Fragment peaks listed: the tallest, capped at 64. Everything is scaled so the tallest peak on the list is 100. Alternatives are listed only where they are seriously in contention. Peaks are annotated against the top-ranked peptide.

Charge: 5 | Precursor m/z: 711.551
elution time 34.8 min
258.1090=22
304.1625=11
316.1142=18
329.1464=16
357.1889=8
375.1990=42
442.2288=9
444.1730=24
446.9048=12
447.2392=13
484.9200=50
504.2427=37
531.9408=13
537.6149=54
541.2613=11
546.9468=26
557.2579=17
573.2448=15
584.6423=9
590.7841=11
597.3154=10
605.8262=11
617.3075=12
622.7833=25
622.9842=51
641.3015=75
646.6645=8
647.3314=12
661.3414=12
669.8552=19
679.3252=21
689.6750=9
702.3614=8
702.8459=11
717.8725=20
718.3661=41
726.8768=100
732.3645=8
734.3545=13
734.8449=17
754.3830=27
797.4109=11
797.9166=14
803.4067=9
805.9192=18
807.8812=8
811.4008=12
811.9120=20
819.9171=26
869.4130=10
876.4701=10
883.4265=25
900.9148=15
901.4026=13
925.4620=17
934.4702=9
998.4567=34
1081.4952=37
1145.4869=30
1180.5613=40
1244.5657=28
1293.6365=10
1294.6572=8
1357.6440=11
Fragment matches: b13++ 726.8768, y5 641.3015, b16+++ 622.9842, b13+++ 484.9200, y3 375.1990, b13-NH3++ 718.3661, y10-CH4SO 1180.5613, y9-CH4SO 1081.4952, y4 504.2427, y8 998.4567, y9 1145.4869, y10 1244.5657, y6 754.3830, b14++ 819.9171, b14+++ 546.9468, y7 883.4265, y10++ 622.7833, int(DAEQ) 444.1730, int(EQ) 258.1090, y11++ 679.3252, b13-H2O++ 717.8725, b12++ 669.8552, int(DAE) 316.1142, b16-NH3++ 925.4620, y12-NH3++ 734.8449, int(AEQ) 329.1464, y9++ 573.2448, y15++ 900.9148, b12+++ isotope 447.2392, y12-H2O++ 734.3545, b12-NH3++ 661.3414, b12+++ 446.9048, b14-NH3++ 811.4008, y11-CH4SO++ 647.3314, b11++ 605.8262, y2 304.1625, y10-CH4SO++ 590.7841, y11 1357.6440, b11-NH3++ 597.3154, b18+++ 689.6750, int(AEQI) 442.2288, b15+++ 584.6423, y13++ 807.8812, b17+++ 646.6645, b3 357.1889, b19+++ 732.3645
Plausible peptides:
#1 EARGRRDGQALQNWLDAEQIVM[Oxidation]DEIHEARE picked at isotope +2 (near certain, 99%)
Mods: oxidation on M22
Elemental formula: C147H235N49O52S
Explained intensity: 81%
Bonds covered: 19 of 29
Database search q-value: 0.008
Organism: Nitrospira moscoviensis
Precursor neutral mass: 3552.719 Da (M+2 peak)
Order taken from the database: E1-R3, G4-L11, R29-E30

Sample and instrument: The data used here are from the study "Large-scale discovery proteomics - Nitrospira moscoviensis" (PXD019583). The sample analysed here came from Nitrospira moscoviensis. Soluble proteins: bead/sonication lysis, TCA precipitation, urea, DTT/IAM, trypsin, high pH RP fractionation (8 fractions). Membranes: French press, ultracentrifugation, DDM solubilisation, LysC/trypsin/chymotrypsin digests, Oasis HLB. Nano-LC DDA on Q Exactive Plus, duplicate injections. The sample: strain: M-1; genome: NZ_CP011801.1; material: cells; medium: NOB mineral salts medium with nitrite; setting: membrane bioreactor, steady state; extract: membrane protein fraction (DDM solubilised). The protease here was chymotrypsin.